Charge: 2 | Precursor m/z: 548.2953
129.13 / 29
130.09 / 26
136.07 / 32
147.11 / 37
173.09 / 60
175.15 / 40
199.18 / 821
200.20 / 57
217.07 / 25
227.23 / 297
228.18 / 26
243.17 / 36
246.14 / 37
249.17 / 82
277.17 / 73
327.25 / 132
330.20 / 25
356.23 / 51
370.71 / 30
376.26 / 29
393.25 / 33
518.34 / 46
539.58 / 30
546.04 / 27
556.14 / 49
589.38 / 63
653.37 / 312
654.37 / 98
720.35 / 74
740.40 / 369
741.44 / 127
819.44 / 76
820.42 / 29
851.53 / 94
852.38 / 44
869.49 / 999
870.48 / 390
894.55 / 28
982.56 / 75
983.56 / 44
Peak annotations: Y immonium at 136.07, y1+ at 175.15, a2+ at 199.18, b2+ at 227.23, y2+ at 246.14, y5++ at 327.25, b3+ at 356.23, y6++ at 370.71, y3-NH3+ at 376.26, y3+ at 393.25, y5+ at 653.37, y5+ 13C at 654.37, y6+ at 740.40, y6+ 13C at 741.44, y7-H2O+ at 851.53, y7+ at 869.49, y7+ 13C at 870.48, y8+ at 982.56, y8+ 13C at 983.56
Interpretation: LIESPYFAR
Certainty: firm
Lower-ranked matches: n/a
Formula: C52H78N12O14
Monoisotopic mass: 1094.5760 Da
Explained intensity: 81%
Bonds covered: 7 of 8
Protein's organism: Ruminiclostridium cellulolyticum
Stretches of unproven order: P5-Y6

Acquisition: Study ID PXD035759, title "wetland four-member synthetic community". The sample: organism: Ruminiclostridium cellulolyticum + Desulfovibrio vulgaris + Methanospirillum hungatei + Methanosaeta concilii; strain: H10 + Hildenborough + JF-1 + GP6; material: cells (quad-culture cell pellet); medium: modified VM medium with 10 g/L cellulose. Cleaved with trypsin. MS2 spectra: HCD, acquired on LTQ Orbitrap Elite. Expect fragment mass errors of up to 0.5 m/z.